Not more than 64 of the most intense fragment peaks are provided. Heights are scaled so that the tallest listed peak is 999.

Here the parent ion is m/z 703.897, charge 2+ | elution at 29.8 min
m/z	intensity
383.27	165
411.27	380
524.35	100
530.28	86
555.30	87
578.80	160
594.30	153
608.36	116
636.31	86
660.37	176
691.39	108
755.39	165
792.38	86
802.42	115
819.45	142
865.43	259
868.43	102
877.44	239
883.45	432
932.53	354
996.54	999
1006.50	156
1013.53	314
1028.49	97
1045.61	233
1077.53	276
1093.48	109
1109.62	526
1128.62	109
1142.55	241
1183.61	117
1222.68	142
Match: SPLLLQM(ox)NPIHK (confidence 0.99)
Chemical formula: C63H107N17O17S | Theoretical neutral mass: 1405.7752 Da | Backbone bonds with an ion: 7 of 11 | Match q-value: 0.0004 | Residues whose order the peaks leave open: N8-K12
Peak annotations:
y5	608.36
y6	755.39
y7	883.45
y8	996.54
y9	1109.62
y10	1222.68
y11 2+	660.37
b5	524.35
y6-CH4SO	691.39
y7-CH4SO	819.45
y8-CH4SO	932.53

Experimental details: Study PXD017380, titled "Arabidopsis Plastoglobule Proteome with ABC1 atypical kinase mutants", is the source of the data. Sample source (organism): Arabidopsis thaliana. Proteolysis was carried out with trypsin. Measurements were performed with Q Exactive as the instrument.